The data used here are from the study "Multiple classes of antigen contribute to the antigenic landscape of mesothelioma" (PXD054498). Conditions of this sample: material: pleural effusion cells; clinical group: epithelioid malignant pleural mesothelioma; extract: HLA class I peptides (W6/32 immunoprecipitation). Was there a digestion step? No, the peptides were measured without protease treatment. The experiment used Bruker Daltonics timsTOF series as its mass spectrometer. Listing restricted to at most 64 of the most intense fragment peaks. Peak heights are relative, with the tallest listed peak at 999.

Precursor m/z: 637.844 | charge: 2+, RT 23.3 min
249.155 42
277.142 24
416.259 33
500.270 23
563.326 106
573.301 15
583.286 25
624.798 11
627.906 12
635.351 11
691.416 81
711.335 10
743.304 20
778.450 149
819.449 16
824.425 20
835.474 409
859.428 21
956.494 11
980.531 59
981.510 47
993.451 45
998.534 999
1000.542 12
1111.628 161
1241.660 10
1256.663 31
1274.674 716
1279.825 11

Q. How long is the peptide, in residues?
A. It contains 10 residues.

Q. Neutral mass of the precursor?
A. 1273.673 Da, found by subtracting 1.00728 from the m/z and multiplying the difference by 2.

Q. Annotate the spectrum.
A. 249.155 [a2]; 416.259 [y3]; 563.326 [y4]; 691.416 [y5]; 778.450 [y6]; 835.474 [y7]; 859.428 [b7]; 980.531 [y8-H2O]; 981.510 [y8-NH3]; 998.534 [y8]; 1111.628 [y9]; 1274.674 [precursor]

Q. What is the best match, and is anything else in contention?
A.
* YIYGSKFQLR: 0.99

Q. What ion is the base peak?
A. Ion y8 is the peak at m/z 998.534: the last 8 residues (YGSKFQLR), charge 1+.

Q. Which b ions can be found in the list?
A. b7.

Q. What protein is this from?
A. Ribonuclease P protein subunit p29 (POP4, O95707), residues 194 to 203.